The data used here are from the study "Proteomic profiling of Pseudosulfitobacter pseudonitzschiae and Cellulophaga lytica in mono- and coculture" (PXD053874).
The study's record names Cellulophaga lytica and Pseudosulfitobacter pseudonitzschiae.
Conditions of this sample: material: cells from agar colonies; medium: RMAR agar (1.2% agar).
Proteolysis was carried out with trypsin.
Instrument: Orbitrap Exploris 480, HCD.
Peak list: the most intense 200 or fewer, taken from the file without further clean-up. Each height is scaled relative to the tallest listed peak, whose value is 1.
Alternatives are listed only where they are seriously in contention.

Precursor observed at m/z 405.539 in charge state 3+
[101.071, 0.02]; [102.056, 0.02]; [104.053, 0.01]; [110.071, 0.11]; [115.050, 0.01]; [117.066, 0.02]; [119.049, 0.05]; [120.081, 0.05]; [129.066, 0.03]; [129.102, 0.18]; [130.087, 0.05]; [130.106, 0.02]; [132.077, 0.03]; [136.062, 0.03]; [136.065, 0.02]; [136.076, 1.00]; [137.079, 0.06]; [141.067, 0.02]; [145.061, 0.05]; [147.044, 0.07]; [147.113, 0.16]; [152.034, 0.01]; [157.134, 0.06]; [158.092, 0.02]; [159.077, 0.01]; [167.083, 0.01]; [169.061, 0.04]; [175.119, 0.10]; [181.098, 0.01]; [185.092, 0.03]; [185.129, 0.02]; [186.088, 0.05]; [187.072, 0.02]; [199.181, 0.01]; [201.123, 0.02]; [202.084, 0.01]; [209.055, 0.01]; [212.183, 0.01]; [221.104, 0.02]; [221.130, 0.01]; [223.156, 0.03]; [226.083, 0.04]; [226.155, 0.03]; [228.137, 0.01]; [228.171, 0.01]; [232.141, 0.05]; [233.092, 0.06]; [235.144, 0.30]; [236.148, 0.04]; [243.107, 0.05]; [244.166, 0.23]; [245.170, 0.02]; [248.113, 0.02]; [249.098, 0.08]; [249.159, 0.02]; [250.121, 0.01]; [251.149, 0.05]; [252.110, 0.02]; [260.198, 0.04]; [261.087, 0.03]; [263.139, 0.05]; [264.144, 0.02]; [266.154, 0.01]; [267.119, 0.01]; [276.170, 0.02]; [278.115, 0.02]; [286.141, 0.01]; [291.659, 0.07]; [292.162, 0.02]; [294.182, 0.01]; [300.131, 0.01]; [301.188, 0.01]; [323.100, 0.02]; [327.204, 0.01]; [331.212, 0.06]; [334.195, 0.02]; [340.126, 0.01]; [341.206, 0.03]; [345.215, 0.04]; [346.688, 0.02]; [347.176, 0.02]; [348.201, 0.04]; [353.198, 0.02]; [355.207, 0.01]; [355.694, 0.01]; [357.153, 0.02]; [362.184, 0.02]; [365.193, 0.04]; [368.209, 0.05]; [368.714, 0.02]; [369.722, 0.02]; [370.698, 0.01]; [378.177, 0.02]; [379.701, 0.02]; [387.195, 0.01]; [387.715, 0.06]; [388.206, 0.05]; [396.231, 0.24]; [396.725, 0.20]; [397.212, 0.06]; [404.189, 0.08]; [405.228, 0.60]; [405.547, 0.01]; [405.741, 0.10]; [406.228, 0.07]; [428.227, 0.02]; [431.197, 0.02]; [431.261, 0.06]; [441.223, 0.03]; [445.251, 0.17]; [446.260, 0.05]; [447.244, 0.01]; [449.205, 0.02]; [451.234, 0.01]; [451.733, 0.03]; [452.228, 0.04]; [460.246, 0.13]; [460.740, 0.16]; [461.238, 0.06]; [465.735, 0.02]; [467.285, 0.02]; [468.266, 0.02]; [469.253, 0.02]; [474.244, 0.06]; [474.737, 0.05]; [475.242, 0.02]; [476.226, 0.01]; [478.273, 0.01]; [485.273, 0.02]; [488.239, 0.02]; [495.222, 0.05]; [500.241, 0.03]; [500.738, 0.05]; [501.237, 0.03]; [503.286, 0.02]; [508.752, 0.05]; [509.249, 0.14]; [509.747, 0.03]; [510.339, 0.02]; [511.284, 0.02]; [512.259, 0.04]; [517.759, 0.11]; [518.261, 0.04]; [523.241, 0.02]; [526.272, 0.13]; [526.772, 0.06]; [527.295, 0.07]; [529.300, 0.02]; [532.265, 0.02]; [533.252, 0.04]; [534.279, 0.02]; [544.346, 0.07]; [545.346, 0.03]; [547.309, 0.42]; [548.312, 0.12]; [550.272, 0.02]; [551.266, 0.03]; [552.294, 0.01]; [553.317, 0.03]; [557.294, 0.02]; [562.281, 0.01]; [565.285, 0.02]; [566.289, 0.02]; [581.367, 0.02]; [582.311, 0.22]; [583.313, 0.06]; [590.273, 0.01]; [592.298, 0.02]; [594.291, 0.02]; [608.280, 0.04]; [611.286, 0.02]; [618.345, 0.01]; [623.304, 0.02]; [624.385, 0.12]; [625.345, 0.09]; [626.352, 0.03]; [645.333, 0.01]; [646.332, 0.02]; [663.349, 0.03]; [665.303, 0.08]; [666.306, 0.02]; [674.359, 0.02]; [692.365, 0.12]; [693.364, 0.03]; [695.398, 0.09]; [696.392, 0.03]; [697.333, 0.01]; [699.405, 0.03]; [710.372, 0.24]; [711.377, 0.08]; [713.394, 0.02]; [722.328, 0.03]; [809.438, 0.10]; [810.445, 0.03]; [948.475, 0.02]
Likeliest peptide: YNQNLHNGVR (0.99)
PTMs: none
Chemical formula: C51H79N19O16
Calculated monoisotopic mass: 1213.5952 Da
Matched intensity: 28%
Source protein: UspA domain-containing protein (Celly_3057, F0RDD2)
Taxon: Cellulophaga lytica
Ion assignments: 136.076 = imm Y, 582.311 = y5, 445.251 = y4, 460.740 = y8-17(2+), 526.272 = y9(2+), 110.071 = imm H, 517.759 = y9-17(2+), 175.119 = y1, 809.438 = y7, 695.398 = y6, 291.659 = y5(2+), 583.313 = y5+i, 461.238 = y8-17(2+)+i, 137.079 = imm Y+i, 331.212 = y3, 526.772 = y9(2+)+i, 348.201 = y6(2+), 518.261 = y9-17(2+)+i, 365.193 = NLH internal, 261.087 = b2-17, 810.445 = y7+i, 292.162 = y5(2+)+i, 101.071 = imm Q, 469.253 = y8(2+), 428.227 = y4-17, 278.115 = b2, 158.092 = y1-17, 565.285 = y5-17, 378.177 = a3, 357.153 = NQN internal, 250.121 = a2